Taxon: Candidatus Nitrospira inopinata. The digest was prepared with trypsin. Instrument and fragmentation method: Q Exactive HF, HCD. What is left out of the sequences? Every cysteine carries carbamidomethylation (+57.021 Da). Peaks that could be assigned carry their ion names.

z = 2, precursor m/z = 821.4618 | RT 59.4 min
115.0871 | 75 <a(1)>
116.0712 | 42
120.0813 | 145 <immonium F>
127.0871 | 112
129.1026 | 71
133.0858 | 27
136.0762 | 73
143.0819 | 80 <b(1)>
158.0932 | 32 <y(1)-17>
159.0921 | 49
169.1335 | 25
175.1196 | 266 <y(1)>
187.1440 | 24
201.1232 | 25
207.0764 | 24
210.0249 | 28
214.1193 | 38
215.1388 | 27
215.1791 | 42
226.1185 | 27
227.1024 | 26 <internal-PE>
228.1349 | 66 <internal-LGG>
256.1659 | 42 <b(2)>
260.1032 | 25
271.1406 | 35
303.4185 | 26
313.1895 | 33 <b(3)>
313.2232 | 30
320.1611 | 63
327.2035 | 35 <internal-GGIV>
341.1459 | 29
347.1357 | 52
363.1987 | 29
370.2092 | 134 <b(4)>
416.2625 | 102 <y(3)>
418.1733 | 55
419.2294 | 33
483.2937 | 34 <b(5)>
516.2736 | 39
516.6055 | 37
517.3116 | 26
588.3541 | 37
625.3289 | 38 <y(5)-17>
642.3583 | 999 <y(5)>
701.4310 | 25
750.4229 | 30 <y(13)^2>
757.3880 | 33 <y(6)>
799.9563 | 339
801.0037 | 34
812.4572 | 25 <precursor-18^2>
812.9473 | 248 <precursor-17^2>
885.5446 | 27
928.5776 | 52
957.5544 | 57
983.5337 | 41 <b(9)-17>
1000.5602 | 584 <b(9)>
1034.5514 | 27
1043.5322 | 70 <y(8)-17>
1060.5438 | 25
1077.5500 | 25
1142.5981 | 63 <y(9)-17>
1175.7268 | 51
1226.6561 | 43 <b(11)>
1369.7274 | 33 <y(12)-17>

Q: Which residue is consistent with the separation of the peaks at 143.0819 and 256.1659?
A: The gap is 113.0840, which matches leucine or isoleucine (L/I), residue mass 113.0841.

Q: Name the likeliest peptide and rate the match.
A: [Carbamyl]-VLGGIVFRDPEQLR
Est. probability: 0.90

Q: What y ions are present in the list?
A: y1, y3, y5, y6 and y13.

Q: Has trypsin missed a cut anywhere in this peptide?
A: 1, located after R8.

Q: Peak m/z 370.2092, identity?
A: m/z: 370.2092 | Ion: b(4) | Description: the first 4 residues (VLGG), charge 1+

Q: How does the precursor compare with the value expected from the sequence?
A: Theoretical m/z = 821.4572, thus error = +5.6 ppm.